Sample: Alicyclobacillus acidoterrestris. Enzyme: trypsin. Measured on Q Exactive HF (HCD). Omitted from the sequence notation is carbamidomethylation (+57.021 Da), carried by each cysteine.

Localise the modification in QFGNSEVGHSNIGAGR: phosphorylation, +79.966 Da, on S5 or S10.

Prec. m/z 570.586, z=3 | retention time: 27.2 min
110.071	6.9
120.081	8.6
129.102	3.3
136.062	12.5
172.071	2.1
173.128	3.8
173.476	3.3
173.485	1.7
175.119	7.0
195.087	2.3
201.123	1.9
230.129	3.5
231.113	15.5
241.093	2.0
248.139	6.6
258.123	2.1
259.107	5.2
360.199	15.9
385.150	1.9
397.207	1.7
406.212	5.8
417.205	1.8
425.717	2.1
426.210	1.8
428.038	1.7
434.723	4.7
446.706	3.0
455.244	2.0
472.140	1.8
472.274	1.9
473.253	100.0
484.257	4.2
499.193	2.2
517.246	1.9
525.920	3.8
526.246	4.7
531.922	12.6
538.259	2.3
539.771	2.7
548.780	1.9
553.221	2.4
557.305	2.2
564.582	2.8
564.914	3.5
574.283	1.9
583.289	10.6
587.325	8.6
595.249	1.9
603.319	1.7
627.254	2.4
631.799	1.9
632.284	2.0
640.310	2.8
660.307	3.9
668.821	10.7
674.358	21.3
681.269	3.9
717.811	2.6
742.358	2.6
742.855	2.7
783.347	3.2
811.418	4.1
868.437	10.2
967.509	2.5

Placement on S5 fits y8 2+ at 406.212, y7 at 674.358 and y9 at 868.437; placement on S10 does not. Modification site S5, peptide QFGNS[Phospho]EVGHSNIGAGR.

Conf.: 99%
Peak labels: y7 = 674.358, y4 = 360.199, y14-H3PO4 2+ = 668.821, y12-H3PO4 2+ = 583.289, y9 = 868.437, immonium F = 120.081, y6 = 587.325, y1 = 175.119, immonium H = 110.071, a2 = 248.139, y8 2+ = 406.212, b2-NH3 = 259.107, y9 2+ = 434.723, y10 2+ = 484.257, y8 = 811.418, p-NH3 3+ = 564.914, p-H2O 3+ = 564.582, y13-H3PO4 2+ = 640.310, y15-H3PO4 2+ M+1 = 742.855, y11-H2O 2+ = 539.771, y15-H3PO4 2+ = 742.358, y14 2+ = 717.811, y10 = 967.509, int GH = 195.087, int GN = 172.071, y9-H2O 2+ = 425.717, b2-H2O = 258.123, y11 2+ = 548.780, y9-NH3 2+ = 426.210, y8-H2O 2+ = 397.207